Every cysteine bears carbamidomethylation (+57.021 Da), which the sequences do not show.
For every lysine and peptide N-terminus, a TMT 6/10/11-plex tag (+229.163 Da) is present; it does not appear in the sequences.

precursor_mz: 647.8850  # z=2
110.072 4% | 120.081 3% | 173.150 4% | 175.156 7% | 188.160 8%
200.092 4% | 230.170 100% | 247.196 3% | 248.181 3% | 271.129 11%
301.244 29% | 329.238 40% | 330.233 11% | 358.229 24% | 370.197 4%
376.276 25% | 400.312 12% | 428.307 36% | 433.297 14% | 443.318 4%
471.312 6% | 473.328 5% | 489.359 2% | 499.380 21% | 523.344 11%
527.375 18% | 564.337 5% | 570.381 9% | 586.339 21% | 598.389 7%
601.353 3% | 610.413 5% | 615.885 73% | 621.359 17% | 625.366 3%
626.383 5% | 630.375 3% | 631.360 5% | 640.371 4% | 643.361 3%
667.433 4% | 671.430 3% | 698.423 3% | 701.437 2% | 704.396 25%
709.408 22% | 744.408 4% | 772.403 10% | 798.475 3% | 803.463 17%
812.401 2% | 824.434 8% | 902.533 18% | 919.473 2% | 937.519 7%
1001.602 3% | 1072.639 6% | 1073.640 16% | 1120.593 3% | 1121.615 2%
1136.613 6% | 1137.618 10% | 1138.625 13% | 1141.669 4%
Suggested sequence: VVVM[Oxidation]GMGK
Certainty: 0.99
Formula: C51[13C]8H105N11[15N]2O14S2
Monoisotopic mass: 1293.7554 Da
Explained intensity: 60%
Cleavages seen: 7 of 7
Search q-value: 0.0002
Neutral mass: 1293.755 Da
Order taken from the database: none
Peaks accounted for: y1+ 376.276, y2+ 433.297, y3+ 564.337, y4+ 621.359, b1+ 329.238, b2+ 428.307, b3+ 527.375, y5-CH4SO+ 704.396, y6-CH4SO+ 803.463, y7-CH4SO+ 902.533, b4-CH4SO+ 610.413, b5-CH4SO+ 667.433, b6-CH4SO+ 798.475, a1+ 301.244, a2+ 400.312, a3+ 499.380, parent-CH4SO++ 615.885, intact tag 230.170
Likely co-fragmented peptide: QIDGEFK, charge 2, m/z 647.87; its peaks: b2+ 471.312, y2+ 523.344, b3+ 586.339, b4+ 643.361, y4+ 709.408, b5+ 772.403, y5+ 824.434, b6+ 919.473, y6+ 937.519

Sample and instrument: The protease here was trypsin.